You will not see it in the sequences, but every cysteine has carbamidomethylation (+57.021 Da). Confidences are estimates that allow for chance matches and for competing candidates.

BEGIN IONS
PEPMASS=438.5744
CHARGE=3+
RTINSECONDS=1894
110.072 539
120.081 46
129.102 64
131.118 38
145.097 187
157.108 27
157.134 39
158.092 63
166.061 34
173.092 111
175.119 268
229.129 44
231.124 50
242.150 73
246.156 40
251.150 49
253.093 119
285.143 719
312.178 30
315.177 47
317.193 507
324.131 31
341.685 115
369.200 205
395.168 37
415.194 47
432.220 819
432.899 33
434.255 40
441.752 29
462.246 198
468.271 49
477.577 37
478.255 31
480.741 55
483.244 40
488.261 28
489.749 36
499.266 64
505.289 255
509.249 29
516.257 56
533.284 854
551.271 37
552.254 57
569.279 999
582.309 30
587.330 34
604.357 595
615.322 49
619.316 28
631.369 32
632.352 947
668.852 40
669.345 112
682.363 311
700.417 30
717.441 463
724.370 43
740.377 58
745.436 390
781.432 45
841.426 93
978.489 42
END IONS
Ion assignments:
175.12	y1+
246.16	y2+
317.19	y3+
432.22	y4+
569.28	y5+
285.14	y5++
682.36	y6+
341.69	y6++
781.43	y7+
315.18	b3+
158.09	b3++
462.25	b4+
533.28	b5+
632.35	b6+
745.44	b7+
441.75	b8++
499.27	b9++
157.11	y1-H2O+
229.13	y2-NH3+
415.19	y4-NH3+
551.27	y5-H2O+
552.25	y5-NH3+
516.26	b5-NH3+
615.32	b6-NH3+
505.29	a5+
604.36	a6+
717.44	a7+
432.90	parent-NH3+++
251.15	int IH
253.09	int HD
324.13	int HDA
395.17	int HDAA
110.07	imm H
120.08	imm F
Rank 1: RTGFAVIHDAAR
Est. probability: 0.99
Next best: none in contention
Formula: C57H92N20O16
Intensity explained: 84%
Protein: Cyclin-dependent kinase 4 inhibitor C (CDKN2C, P42773)
Location: 68-79
Protein's organism: Homo sapiens
Measured neutral mass: 1312.701 Da

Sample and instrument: Sample source (organism): Homo sapiens. Fragmentation was done with HCD.